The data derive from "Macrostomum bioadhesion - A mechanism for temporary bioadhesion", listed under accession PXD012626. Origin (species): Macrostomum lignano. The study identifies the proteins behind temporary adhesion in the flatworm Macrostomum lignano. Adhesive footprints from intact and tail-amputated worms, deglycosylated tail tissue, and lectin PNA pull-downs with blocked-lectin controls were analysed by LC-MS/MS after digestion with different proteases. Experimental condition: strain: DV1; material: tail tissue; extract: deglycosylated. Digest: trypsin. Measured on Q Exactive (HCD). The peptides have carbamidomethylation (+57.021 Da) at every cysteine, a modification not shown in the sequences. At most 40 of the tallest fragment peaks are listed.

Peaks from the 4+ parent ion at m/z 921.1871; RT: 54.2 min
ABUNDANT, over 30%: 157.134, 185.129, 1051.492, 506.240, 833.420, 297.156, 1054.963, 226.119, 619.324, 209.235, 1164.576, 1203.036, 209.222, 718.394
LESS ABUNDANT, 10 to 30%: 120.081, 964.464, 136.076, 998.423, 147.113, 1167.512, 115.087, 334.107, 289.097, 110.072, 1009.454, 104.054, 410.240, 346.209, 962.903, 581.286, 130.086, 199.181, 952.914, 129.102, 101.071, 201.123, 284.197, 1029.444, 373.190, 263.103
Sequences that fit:
1. AIVDCGFEHPSEVQHECIPQAILSMDVLCQAK (prob. 99%)
Mods: only the fixed ones; Formula: C157H249N43O51S4; Monoisotopic mass: 3680.7095 Da; Intensity explained: 83%; Bonds covered: 16 of 31; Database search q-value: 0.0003; Observed mass: 3680.719 Da; Stretches of unproven order: A1-I2, D4-H9, P10-C17, P19-Q20, Q30-A31
Matched peaks:
imm. Q	101.071
imm. M	104.054
imm. H	110.072
imm. F	120.081
y1-H2O+	129.102
y1-NH3+	130.086
y1+	147.113
a2+	157.134
b2+	185.129
y2-NH3+	201.123
internal-PQ	226.119
b3+	284.197
internal-CQ	289.097
internal-PQA	297.156
internal-SMD	334.107
y3+	346.209
internal-VLC	373.190
internal-IPQA	410.240
y4+	506.240
y5+	619.324
y6+	718.394
y7+	833.420
y8+	964.464
b17++	998.423
b9+	1029.444
y9+	1051.492
b18++	1054.963
y10+	1164.576
b20++	1167.512
b21++	1203.036